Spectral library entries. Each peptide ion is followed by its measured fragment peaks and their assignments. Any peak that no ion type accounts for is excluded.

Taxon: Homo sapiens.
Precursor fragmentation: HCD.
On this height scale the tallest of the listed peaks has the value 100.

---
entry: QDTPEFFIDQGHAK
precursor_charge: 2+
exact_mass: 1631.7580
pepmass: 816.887
mz: [110.07, 120.08, 129.10, 199.11, 209.10, 218.15, 226.08, 227.07, 227.10, 244.09, 327.13, 328.12, 345.14, 355.21, 374.17, 523.26, 540.29, 554.21, 655.31, 768.40, 807.88, 915.47, 1062.54, 1288.63]
rel: [14, 6, 11, 40, 11, 9, 59, 48, 100, 49, 24, 42, 14, 21, 11, 45, 68, 22, 74, 63, 16, 63, 71, 60]
ann: ["imm(H)", "imm(F)", "y1-H2O", "internal TP", "internal HA", "y2", "b2-H2O", "b2-NH3", "internal PE", "b2", "b3-H2O", "b3-NH3", "b3", "y3", "internal PEF", "y5-NH3", "y5", "b5-NH3", "y6", "y7", "precursor-H2O^2", "y8", "y9", "y11"]
Est. probability: 99%

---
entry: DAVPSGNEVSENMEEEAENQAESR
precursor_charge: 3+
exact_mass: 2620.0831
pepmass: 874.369
mz: [159.08, 175.12, 187.07, 241.08, 259.09, 262.15, 286.14, 356.16, 391.19, 462.23, 485.20, 584.27, 704.33, 904.41, 1033.46, 1162.49, 1168.48, 1291.55]
rel: [26, 19, 100, 15, 15, 65, 22, 17, 19, 21, 21, 24, 68, 86, 60, 46, 58, 42]
ann: ["a2", "y1", "b2", "internal EE-H2O", "internal EE", "y2", "b3", "internal PSGN", "y3", "y4", "internal PSGNE", "internal PSGNEV", "y6", "y8", "y9", "y10", "y21^2", "y11"]
Est. probability: 99%